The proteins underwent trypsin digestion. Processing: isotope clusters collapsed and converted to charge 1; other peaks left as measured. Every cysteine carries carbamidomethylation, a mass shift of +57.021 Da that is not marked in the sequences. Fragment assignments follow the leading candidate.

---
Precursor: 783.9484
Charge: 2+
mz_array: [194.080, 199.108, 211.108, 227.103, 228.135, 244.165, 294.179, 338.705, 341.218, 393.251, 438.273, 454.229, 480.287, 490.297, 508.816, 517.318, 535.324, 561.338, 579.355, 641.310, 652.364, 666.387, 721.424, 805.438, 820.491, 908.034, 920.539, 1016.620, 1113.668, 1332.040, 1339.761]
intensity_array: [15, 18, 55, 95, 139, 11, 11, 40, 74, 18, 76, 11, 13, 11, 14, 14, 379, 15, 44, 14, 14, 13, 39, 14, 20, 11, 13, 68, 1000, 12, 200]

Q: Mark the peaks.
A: 244.165 y2 +PK | 341.218 y3 +P | 438.273 y4 +P | 535.324 y5 +P | 721.424 y7 +SV | 820.491 y8 +V | 1016.620 y10 +PV | 508.816 y10^2 | 1113.668 y11 +P | 1339.761 y13 +PE | 228.135 b2 +VQ | 454.229 b4 +PE | 211.108 b2-17 | 199.108 int(PE-28) | 227.103 int(PE) | 294.179 int(PPV) | 393.251 int(PPVV)

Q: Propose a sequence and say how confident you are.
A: VQPEPPVVSVPPPPK (confidence 0.99)

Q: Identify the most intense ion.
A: It is y11 at m/z 1113.668: the last 11 residues (PPVVSVPPPPK), charge 1+.

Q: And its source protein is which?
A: La-related protein 1-like (LOC113508673, A0A7E5X2W4, Trichoplusia ni), residues 190 to 204.

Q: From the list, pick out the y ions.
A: y2, y3, y4, y5, y7, y8, y10, y11 and y13.